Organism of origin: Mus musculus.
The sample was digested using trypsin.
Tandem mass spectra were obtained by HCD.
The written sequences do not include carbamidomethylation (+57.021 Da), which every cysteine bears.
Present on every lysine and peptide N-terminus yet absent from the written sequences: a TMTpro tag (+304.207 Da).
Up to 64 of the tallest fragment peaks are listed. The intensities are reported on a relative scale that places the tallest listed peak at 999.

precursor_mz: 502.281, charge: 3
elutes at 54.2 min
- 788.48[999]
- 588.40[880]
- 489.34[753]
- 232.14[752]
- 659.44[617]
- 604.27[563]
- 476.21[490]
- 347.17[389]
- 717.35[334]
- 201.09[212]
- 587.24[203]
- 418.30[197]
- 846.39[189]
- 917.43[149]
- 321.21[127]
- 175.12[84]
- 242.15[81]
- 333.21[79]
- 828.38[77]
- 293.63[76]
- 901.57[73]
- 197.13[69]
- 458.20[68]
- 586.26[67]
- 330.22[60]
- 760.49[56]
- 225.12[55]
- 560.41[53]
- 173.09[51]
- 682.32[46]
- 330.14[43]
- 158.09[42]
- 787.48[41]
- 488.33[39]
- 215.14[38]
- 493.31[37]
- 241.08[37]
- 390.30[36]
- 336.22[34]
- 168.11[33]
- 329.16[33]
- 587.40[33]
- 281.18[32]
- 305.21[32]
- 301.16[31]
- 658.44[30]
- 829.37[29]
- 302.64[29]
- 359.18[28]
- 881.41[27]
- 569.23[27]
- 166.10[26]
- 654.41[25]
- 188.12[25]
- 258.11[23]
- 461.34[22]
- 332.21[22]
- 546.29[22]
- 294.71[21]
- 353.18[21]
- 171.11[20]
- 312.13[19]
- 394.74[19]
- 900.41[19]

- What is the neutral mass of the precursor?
  It is 1503.821 Da, since (m/z − 1.00728) × 3 gives that value.

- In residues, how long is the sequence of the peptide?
  It has 11 residues.

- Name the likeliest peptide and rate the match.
  LAVAELQEN[Deamidated]GR
Reliability: 99%

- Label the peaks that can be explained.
  y1-NH3 158.09 | int. AV 171.11 | int. AE-CO 173.09 | y1 175.12 | int. AE 201.09 | y2 232.14 | int. LQ 242.15 | int. QE 258.11 | y5-H2O++ 293.63 | y5++ 302.64 | intact tag 305.21 | y3-H2O 329.16 | y3-NH3 330.14 | y3 347.17 | y6++ 359.18 | a1 390.30 | b1 418.30 | y4-H2O 458.20 | a2 461.34 | y4 476.21 | b2 489.34 | a3 560.41 | y5-H2O 586.26 | y5-NH3 587.24 | b3 588.40 | y5 604.27 | b4 659.44 | y6 717.35 | a5 760.49 | b5 788.48 | y7-H2O 828.38 | y7-NH3 829.37 | y7 846.39 | y8-NH3 900.41 | b6 901.57 | y8 917.43